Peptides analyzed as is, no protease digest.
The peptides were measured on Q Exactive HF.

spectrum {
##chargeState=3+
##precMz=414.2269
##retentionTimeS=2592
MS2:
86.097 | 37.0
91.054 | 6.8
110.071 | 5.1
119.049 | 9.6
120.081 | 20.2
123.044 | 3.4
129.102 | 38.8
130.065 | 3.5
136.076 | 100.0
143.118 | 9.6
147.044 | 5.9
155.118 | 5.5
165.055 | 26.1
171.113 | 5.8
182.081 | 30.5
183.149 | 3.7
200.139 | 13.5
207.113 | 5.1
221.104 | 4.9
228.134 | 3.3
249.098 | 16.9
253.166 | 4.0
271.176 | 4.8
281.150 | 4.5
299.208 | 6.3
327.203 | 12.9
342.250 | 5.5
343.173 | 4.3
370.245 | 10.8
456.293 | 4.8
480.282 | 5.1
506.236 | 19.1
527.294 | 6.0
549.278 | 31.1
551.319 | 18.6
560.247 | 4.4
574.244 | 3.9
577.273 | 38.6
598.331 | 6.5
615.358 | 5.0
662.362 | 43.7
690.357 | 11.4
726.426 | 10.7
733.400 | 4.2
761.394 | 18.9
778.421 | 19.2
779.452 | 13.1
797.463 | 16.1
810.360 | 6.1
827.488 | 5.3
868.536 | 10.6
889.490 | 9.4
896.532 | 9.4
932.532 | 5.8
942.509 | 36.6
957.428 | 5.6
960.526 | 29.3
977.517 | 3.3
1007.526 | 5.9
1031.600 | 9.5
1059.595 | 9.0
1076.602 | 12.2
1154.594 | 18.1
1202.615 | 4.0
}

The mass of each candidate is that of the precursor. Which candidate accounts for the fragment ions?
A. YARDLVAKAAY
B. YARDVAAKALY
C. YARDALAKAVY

Candidate C, YARDALAKAVY. Ion types: b and y; matched: 3 for A, 3 for B and 11 for C.

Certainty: confident, 99%
Assignments: 136.076 -> immonium Y | 662.362 -> a(6) | 577.273 -> b(5) | 86.097 -> immonium L/I | 942.509 -> b(9)-H2O | 549.278 -> a(5) | 182.081 -> y(1) | 960.526 -> b(9) | 506.236 -> b(4) | 761.394 -> b(7) | 551.319 -> y(5) | 200.139 -> int. AK | 690.357 -> b(6) | 370.245 -> int. AKAV | 143.118 -> int. AV-CO | 1031.600 -> a(10) | 889.490 -> b(8) | 1059.595 -> b(10) | 299.208 -> int. KAV | 932.532 -> a(9) | 171.113 -> int. AV | 207.113 -> a(2) | 480.282 -> y(4) | 271.176 -> int. AKA | 281.150 -> y(2) | 560.247 -> b(5)-NH3 | 343.173 -> int. ARD | 733.400 -> a(7)